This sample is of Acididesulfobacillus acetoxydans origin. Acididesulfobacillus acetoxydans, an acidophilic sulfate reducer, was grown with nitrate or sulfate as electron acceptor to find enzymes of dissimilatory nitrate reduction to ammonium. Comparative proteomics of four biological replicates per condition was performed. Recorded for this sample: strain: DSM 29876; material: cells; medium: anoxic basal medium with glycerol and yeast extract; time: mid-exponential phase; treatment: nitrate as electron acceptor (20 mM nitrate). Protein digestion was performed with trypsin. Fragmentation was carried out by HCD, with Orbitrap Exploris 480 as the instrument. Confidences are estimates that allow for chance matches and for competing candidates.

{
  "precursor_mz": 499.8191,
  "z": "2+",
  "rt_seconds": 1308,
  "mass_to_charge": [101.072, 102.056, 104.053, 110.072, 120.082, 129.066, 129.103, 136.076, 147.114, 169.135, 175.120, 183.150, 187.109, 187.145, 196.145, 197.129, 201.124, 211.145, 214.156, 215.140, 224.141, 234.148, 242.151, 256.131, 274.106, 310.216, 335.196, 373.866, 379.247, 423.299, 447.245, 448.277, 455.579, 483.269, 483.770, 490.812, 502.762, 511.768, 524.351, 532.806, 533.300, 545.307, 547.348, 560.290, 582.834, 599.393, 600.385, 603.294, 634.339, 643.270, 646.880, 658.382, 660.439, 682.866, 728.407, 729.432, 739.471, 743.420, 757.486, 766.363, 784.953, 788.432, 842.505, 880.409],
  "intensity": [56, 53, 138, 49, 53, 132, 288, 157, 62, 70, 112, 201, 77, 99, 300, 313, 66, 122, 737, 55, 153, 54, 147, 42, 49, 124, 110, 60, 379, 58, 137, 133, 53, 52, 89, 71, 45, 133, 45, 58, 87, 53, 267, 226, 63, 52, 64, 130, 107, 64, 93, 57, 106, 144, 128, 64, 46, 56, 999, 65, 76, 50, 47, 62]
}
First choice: QIPIVLTSK (99%)
Molecular formula: C46H83N11O13 | Calculated monoisotopic mass: 997.6172 Da | Intensity explained: 56% | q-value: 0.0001 | Precursor neutral mass: 997.624 Da | Order not fixed by the main ion series: Q1-I2
Ion assignments: 757.49 [y(7)], 214.16 [a(2)], 379.25 [y(7) 2+], 197.13 [internal LT-H2O], 129.10 [y(1)-H2O], 547.35 [y(5)], 183.15 [internal IP-CO], 224.14 [b(2)-H2O], 242.15 [b(2)], 448.28 [y(4)], 310.22 [internal PIV], 211.15 [internal IP], 335.20 [y(3)], 660.44 [y(6)], 187.15 [internal LT-CO], 490.81 [precursor-H2O 2+], 147.11 [y(1)], 423.30 [internal IPIV], 101.07 [a(1)], 215.14 [internal LT], 234.15 [y(2)], 739.47 [y(7)-H2O], 524.35 [internal PIVLT]